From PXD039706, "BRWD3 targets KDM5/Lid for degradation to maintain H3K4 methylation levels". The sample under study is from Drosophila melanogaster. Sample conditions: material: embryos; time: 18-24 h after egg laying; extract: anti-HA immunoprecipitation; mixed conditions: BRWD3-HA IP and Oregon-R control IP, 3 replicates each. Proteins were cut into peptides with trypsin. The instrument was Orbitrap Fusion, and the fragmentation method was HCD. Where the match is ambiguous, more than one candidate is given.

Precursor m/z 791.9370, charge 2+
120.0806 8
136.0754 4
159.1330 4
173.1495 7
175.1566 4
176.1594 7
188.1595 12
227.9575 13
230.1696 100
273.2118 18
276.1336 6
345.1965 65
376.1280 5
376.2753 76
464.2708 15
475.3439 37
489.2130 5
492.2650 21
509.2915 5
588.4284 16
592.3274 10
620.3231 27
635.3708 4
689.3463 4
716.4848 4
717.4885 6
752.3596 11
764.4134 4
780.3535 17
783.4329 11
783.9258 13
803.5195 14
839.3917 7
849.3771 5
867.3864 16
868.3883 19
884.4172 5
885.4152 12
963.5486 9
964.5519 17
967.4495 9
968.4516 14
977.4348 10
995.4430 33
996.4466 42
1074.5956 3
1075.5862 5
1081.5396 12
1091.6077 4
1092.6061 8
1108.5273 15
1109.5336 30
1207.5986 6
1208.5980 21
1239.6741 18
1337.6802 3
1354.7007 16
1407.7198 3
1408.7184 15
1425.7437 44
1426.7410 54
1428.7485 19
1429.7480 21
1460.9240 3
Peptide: (tmt)-DFQC(cam)SQIVK(tmt)
Reliability: near certain, 99%
Chemical formula: C64[13C]8H117N15[15N]2O20S | Theoretical neutral mass: 1581.8591 Da | Mass error: +0.2 ppm | Bond coverage: 8 of 8 | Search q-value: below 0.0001 | Species: Drosophila melanogaster | Precursor neutral mass: 1581.859 Da
Annotation:
| m/z | ion |
|---|---|
| 376.2753 | y1 |
| 475.3439 | y2 |
| 588.4284 | y3 |
| 716.4848 | y4 |
| 803.5195 | y5 |
| 963.5486 | y6 |
| 1091.6077 | y7 |
| 345.1965 | b1 |
| 492.2650 | b2 |
| 620.3231 | b3 |
| 780.3535 | b4 |
| 867.3864 | b5 |
| 995.4430 | b6 |
| 1108.5273 | b7 |
| 1207.5986 | b8 |
| 849.3771 | b5-18 |
| 977.4348 | b6-18 |
| 464.2708 | a2 |
| 592.3274 | a3 |
| 752.3596 | a4 |
| 839.3917 | a5 |
| 967.4495 | a6 |
| 276.1336 | int FQ |
| 376.1280 | int QC(cam)S |
| 489.2130 | int C(cam)SQI |
| 120.0806 | imm(F) |
| 230.1696 | cleaved tag |